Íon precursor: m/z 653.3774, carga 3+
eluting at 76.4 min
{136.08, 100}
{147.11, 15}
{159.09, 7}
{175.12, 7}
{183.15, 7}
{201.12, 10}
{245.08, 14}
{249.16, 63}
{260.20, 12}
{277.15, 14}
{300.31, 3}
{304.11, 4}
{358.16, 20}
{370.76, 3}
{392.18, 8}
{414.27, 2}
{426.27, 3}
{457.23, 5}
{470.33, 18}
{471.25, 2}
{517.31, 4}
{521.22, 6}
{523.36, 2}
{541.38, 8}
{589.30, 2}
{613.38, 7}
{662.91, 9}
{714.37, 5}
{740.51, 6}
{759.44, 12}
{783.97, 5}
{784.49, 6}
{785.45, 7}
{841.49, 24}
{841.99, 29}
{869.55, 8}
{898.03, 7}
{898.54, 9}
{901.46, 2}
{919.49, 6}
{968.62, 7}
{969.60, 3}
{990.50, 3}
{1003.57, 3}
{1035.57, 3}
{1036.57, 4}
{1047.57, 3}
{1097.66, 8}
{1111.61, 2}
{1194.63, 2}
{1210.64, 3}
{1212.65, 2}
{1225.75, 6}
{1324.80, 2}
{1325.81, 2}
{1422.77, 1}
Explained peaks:
immonium Y: 136.08
y1: 147.11
internal DE: 245.08
a2: 249.16
y2: 260.20
b2: 277.15
internal LDE: 358.16
y7^2: 370.76
b3: 392.18
y8-H2O^2: 426.27
internal DEIV: 457.23
y4: 470.33
b4: 521.22
y5: 541.38
y11^2: 613.38
y12^2: 662.91
y7: 740.51
y14^2: 783.97
y15^2: 841.49
y15^2+i: 841.99
y8: 869.55
y16^2: 898.03
y16^2+i: 898.54
y9: 968.62
b8: 990.50
y10: 1097.66
y11: 1225.75
Ranked matches: {"YLDEIVKEVEAKAPILK": 0.99}
Mass error: -1.6 ppm; Intensity explained: 78%; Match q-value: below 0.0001; Protein: Nucleoprotein TPR (Tpr, F6ZDS4); Species: Mus musculus; Precursor neutral mass: 1957.110 Da

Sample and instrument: The sample material stems from Mus musculus. Experimental condition: material: nuclear extract; extract: GFP-trap immunoprecipitate. The protease used was trypsin. Mass spectrometer Q Exactive HF-X, fragmentation HCD.